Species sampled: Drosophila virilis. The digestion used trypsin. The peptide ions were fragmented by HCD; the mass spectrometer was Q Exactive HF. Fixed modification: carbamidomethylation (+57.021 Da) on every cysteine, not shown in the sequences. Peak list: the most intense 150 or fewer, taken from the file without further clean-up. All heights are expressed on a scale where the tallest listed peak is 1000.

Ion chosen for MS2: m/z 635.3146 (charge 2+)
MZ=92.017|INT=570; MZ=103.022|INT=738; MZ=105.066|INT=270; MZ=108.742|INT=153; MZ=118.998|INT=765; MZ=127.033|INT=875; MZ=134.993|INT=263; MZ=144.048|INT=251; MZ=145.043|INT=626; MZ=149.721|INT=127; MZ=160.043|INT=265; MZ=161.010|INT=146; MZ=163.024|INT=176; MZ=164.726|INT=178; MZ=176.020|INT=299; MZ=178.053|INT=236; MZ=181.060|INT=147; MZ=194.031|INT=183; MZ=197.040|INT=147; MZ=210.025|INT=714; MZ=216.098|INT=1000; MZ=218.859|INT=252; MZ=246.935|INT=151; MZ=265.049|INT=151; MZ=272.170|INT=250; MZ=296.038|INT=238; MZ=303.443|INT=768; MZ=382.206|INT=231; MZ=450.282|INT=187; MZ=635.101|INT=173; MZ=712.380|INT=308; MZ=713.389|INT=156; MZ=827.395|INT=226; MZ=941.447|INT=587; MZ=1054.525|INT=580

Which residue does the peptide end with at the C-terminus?
K (lysine).

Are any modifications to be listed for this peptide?
None to report.

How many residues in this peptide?
Peptide length = 10 residues.

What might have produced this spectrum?
SQLNDFDRFK
Conf.: 0.99
Other contenders: none close

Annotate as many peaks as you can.
b2 216.098, y3 450.282, y5 712.380, y5 isotope 713.389, y6 827.395, y7 941.447, y8 1054.525

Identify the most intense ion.
What appears at m/z 216.098 is b2, namely the first 2 residues (SQ), charge 1+.

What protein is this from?
Large ribosomal subunit protein eL14 (RpL14, Q95ZE8), residues 102 to 111.

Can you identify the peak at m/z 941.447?
The signal at m/z 941.447 is annotated y7: the last 7 residues (NDFDRFK), charge 1+.